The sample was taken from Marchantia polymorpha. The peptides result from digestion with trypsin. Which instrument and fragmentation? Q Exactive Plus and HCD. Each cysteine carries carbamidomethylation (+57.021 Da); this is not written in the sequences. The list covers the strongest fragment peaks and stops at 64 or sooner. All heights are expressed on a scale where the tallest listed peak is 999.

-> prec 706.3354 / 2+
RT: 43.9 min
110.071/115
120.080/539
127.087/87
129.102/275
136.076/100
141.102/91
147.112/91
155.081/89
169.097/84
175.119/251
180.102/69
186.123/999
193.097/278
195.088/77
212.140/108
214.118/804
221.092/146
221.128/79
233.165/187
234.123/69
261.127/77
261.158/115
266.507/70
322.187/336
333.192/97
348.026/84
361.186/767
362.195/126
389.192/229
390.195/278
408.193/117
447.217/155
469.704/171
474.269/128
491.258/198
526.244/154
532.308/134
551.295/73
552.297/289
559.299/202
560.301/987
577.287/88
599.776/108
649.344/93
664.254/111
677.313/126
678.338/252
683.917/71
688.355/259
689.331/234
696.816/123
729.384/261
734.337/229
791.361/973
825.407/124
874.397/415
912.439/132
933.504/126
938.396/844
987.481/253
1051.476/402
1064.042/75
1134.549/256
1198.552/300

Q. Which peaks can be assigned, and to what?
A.
| m/z | ion |
|---|---|
| 175.119 | y1+ |
| 491.258 | y5+ |
| 677.313 | y7+ |
| 734.337 | y8+ |
| 791.361 | y9+ |
| 938.396 | y10+ |
| 469.704 | y10++ |
| 1051.476 | y11+ |
| 526.244 | y11++ |
| 1198.552 | y12+ |
| 599.776 | y12++ |
| 214.118 | b2+ |
| 361.186 | b3+ |
| 474.269 | b4+ |
| 678.338 | b6+ |
| 874.397 | y10-CH4SO+ |
| 987.481 | y11-CH4SO+ |
| 1134.549 | y12-CH4SO+ |
| 186.123 | a2+ |
| 333.192 | a3+ |
| 233.165 | internal-FI-CO |
| 261.127 | internal-IM(ox) |
| 261.158 | internal-FI |
| 408.193 | internal-FIM(ox) |
| 120.080 | Imm-F |

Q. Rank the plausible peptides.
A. NVFIM(ox)GGGEGSTAR - 99%

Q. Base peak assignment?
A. m/z 186.123 represents a2+, namely the first 2 residues (NV), charge 1+, minus CO.

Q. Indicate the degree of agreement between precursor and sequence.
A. The expected m/z is 706.3354, making the error +0.1 ppm.

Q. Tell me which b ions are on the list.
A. b2, b3, b4 and b6.